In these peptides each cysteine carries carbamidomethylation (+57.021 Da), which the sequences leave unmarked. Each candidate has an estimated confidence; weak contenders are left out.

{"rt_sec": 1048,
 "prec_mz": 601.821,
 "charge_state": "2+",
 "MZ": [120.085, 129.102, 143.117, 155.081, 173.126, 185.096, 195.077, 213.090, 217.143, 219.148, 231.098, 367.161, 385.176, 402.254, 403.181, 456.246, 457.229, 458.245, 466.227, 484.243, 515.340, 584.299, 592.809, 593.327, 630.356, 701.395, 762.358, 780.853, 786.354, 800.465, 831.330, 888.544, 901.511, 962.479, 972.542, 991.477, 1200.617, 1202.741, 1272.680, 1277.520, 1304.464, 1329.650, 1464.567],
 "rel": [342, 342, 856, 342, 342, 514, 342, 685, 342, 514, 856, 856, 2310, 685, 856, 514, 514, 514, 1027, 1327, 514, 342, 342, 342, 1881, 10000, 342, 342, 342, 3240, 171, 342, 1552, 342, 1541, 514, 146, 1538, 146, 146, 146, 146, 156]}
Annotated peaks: 402.25 is y3 +NLR, 515.34 is y4 +I, 630.36 is y5 +D, 701.40 is y6 +A, 800.47 is y7 +V, 901.51 is y8 +T, 972.54 is y9 +A, 231.10 is b2 +ET, 403.18 is b4 +AT, 213.09 is b2-H2O, 385.18 is b4-H2O, 484.24 is b5-H2O, 592.81 is prec-H2O²⁺, 456.25 is DINL internal
Peptide call: ETATVADINLR
Match probability: 0.99
Other contenders: nothing close
PTMs: none; Chemical formula: C50H87N15O19; Intensity explained: 68%; Backbone bonds with an ion: 7 of 10; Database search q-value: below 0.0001; Order not shown by the fragments: E1-T2, N9-R11

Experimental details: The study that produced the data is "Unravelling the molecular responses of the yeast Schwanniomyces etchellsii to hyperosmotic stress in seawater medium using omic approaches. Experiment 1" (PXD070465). Experimental condition: organism: Schwanniomyces etchellsii; strain: CECT 11406; material: yeast cells. Digestion protease: trypsin. Acquisition instrument: TripleTOF 6600+.